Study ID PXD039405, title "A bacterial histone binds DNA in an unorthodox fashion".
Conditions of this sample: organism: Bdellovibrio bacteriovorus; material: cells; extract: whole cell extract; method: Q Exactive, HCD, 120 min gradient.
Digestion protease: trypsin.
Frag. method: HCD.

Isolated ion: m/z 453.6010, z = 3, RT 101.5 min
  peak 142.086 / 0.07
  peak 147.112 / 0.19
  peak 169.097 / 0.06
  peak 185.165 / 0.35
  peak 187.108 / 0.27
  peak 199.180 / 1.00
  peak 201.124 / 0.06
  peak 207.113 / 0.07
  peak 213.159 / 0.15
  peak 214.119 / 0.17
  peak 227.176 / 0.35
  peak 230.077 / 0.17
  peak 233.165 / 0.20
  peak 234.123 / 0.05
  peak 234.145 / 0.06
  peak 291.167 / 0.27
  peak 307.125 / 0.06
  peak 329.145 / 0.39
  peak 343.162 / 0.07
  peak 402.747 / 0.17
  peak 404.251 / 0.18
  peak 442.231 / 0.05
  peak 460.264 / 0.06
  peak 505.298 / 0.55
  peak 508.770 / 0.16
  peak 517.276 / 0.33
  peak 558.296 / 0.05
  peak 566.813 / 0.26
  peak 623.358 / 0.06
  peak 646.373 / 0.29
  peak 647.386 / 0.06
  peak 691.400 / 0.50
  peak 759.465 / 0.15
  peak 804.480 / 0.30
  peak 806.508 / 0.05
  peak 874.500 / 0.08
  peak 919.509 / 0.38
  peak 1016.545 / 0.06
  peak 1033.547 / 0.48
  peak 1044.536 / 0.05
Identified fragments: 147.112: y1, 234.145: y2, 291.167: y3, 404.251: y4, 505.298: y5, 691.400: y6, 804.480: y7, 402.747: y7(2+), 919.509: y8, 460.264: y8(2+), 1033.547: y9, 517.276: y9(2+), 566.813: y10(2+), 623.358: y11(2+), 227.176: b2, 508.770: y9-NH3(2+), 558.296: y10-NH3(2+), 199.180: a2, 185.165: internal-LV-CO, 213.159: internal-LV, 214.119: internal-VN, 230.077: internal-ND, 329.145: internal-VND, 343.162: internal-NDL, 442.231: internal-LVND
Assignment: LLVNDLK(cm)TLGSK
Estimated confidence: favoured
Neutral mass: 1357.781 Da